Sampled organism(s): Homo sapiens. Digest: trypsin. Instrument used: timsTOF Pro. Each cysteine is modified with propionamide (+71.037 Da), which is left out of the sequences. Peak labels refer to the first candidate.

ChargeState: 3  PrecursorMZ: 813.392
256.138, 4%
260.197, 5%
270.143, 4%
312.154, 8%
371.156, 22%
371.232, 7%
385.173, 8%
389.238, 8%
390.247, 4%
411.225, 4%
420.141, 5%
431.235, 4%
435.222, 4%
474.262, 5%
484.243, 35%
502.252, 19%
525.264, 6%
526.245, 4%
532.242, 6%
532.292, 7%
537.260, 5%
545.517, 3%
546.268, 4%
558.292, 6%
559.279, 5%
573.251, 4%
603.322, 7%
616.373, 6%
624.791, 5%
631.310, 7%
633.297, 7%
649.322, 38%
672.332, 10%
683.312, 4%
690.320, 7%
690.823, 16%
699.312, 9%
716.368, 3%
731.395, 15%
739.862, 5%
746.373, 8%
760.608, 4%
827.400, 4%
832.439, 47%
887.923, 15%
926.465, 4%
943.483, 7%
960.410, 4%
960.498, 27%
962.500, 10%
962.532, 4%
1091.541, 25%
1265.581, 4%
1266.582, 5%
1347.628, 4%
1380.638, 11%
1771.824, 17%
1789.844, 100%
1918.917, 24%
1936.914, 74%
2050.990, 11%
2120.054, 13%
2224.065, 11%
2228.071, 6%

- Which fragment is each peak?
  y2 260.197
y3 389.238
y5 616.373
y6 731.395
y7 832.439
y8 960.498
y9 1091.541
y9++ 546.268
y10 1265.581
y10++ 633.297
y11++ 690.320
y15 1789.844
y16 1936.914
y19 2224.065
b5 502.252
b6 649.322
b7 746.373
b12 1347.628
y3-H2O 371.232
y8-NH3 943.483
y10-NH3++ 624.791
y15-H2O 1771.824
y16-H2O 1918.917
b4-H2O 371.156
b5-H2O 484.243
b6-H2O 631.310
int PDV 312.154
int PDVV 411.225
int SSLF 435.222
int PDVVN 525.264
int PDVVNC 699.312
y10 M+1 1266.582

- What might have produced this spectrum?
  DVSSLFPDVVNCMQTDNLELK
Est. probability: 99%
Other possibilities: none in contention

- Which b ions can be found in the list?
  b5, b6, b7 and b12.

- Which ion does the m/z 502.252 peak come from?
  What appears at m/z 502.252 is b5, namely the first 5 residues (DVSSL), charge 1+.

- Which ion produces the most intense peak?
  Ion: y15. m/z: 1789.844. Corresponds to the last 15 residues (PDVVNCMQTDNLELK), charge 1+.

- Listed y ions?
  y2, y3, y5, y6, y7, y8, y9, y10, y11, y15, y16 and y19.